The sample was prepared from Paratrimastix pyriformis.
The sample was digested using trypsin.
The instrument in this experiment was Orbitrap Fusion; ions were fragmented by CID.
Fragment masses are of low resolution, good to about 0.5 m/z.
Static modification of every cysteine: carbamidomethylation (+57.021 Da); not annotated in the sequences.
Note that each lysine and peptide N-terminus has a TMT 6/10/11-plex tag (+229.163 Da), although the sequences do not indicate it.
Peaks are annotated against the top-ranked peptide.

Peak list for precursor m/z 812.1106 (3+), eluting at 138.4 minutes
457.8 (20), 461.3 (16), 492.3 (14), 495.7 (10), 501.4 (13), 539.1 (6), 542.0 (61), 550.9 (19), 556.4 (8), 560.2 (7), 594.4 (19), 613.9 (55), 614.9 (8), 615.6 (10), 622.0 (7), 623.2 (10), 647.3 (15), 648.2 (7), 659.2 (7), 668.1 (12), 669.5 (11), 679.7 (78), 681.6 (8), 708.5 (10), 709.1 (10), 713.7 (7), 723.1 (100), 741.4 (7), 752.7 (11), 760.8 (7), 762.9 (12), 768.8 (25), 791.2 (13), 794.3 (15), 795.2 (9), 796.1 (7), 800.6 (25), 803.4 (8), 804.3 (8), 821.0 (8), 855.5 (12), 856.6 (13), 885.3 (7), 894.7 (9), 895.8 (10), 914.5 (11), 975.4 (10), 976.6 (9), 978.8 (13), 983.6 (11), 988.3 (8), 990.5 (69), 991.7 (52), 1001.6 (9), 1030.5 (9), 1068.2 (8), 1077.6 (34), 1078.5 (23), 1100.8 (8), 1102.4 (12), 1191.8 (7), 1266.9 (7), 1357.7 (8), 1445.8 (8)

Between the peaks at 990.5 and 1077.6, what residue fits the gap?
The observed gap, 87.1, agrees with the residue mass of serine (S), 87.0.

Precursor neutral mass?
2433.310 Da [(m/z − 1.00728) × 3].

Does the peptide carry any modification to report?
None.

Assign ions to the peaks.
| m/z | ion |
|---|---|
| 461.3 | y4+ |
| 560.2 | y5+ +V |
| 647.3 | y6+ +S |
| 794.3 | y7+ +F |
| 990.5 | y9+ +PV |
| 1077.6 | y10+ +S |
| 668.1 | y13++ +SGL |
| 760.8 | y15++ +SV |
| 914.5 | b7+ |
| 1001.6 | b8+ +S |
| 501.4 | b8++ |
| 623.2 | b11++ +VSG |
| 1357.7 | b12+ +L |
| 679.7 | b12++ |
| 723.1 | b13++ +S |
| 821.0 | b15++ +PV |
| 894.7 | b16++ +F |
| 1102.4 | b20++ |
| 708.5 | y14-H2O++ |
| 983.6 | b8-H2O+ |
| 613.9 | b11-H2O++ |
| 648.2 | y6+ isotope |
| 795.2 | y7+ isotope |
| 991.7 | y9+ isotope |
| 1078.5 | y10+ isotope |

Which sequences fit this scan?
VQSALDASVSGLSPVFSVQTGR
Assignment confidence: 0.99
Alternative assignments: none

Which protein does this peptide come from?
Peptidyl-Asp metallopeptidase (PAPYR_9200, A0ABQ8U8Y9), residues 1027 to 1048.